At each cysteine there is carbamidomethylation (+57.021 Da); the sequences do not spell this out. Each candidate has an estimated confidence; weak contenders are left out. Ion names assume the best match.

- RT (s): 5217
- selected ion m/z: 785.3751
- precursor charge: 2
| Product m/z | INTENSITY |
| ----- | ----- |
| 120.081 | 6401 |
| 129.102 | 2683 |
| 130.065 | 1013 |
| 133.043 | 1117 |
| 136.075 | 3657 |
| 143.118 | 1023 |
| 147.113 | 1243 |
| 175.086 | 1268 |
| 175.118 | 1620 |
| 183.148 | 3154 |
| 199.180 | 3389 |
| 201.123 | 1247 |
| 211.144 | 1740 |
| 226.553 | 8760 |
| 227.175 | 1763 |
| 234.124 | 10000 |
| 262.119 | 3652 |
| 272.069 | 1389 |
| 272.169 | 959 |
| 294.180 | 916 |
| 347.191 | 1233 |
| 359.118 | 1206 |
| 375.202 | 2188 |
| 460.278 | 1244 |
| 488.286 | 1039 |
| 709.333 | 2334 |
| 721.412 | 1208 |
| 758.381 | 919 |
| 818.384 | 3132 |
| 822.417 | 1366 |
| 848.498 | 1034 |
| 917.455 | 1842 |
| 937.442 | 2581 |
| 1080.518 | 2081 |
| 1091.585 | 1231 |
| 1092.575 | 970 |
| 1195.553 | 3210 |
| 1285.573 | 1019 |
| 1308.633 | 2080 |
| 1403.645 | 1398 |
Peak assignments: {"y1": 147.11, "y3": 347.19, "y4": 460.28, "y7": 818.38, "y8": 917.46, "y9": 1080.52, "y10": 1195.55, "y11": 1308.63, "b2": 262.12, "b3": 375.20, "y1-18": 129.10, "a2": 234.12, "DQD internal": 359.12, "immonium F": 120.08, "immonium Y": 136.08}
Putative peptide: NFLDYVDQDIAEK
Assignment confidence: 99%
Modified residues: none | Chemical formula: C70H104N16O25 | Precursor mass error: -0.1 ppm | Matched intensity: 51% | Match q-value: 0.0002 | Source protein: DNA replication and repair protein RecF (recF, H9UDK5) | Protein positions: 230-242 | Taxon: Fervidobacterium pennivorans | Precursor neutral mass: 1568.736 Da | Order taken from the database: N1-F2, D7-D9, A11-E12

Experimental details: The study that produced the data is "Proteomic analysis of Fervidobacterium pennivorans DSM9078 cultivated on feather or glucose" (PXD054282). The sample was sourced from Fervidobacterium pennivorans DSM 9078. The digestion used trypsin. The experiment used Orbitrap Exploris 480 as its mass spectrometer.